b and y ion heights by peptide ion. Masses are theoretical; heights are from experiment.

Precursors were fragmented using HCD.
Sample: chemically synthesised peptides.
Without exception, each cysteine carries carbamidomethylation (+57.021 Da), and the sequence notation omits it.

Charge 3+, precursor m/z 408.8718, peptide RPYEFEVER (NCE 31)
175.12 47 [y1];
202.12 3 [y3++];
254.16 40 [b2];
304.16 33 [y2];
403.23 84 [y3];
417.22 56 [b3];
532.27 59 [y4];
546.27 100 [b4];
679.34 33 [y5];
693.34 26 [b5];
808.38 4 [y6];
822.38 11 [b6]

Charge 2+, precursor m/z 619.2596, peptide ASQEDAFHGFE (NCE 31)
148.06 48 [y1];
159.08 46 [b2];
287.14 13 [b3];
295.13 13 [y2];
352.15 7 [y3];
354.16 1 [y6++];
411.67 3 [y7++];
416.18 14 [b4];
443.69 7 [b8++];
472.20 6 [b9++];
489.21 80 [y4];
540.23 16 [y9++];
545.73 2 [b10++];
583.74 11 [y10++];
602.24 9 [b6];
636.28 37 [y5];
707.31 41 [y6];
749.31 1 [b7];
822.34 84 [y7];
886.37 4 [b8];
943.39 4 [b9];
951.38 100 [y8];
1079.44 17 [y9];
1090.46 4 [b10];
1166.47 6 [y10]

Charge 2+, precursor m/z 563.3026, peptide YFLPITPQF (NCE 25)
166.09 68 [y1];
294.14 12 [y2];
311.14 77 [b2];
391.20 100 [y3];
424.22 19 [b3];
492.25 34 [y4];
521.28 10 [b4];
634.36 13 [b5];
702.38 38 [y6];
735.41 28 [b6];
815.47 14 [y7];
960.52 17 [b8]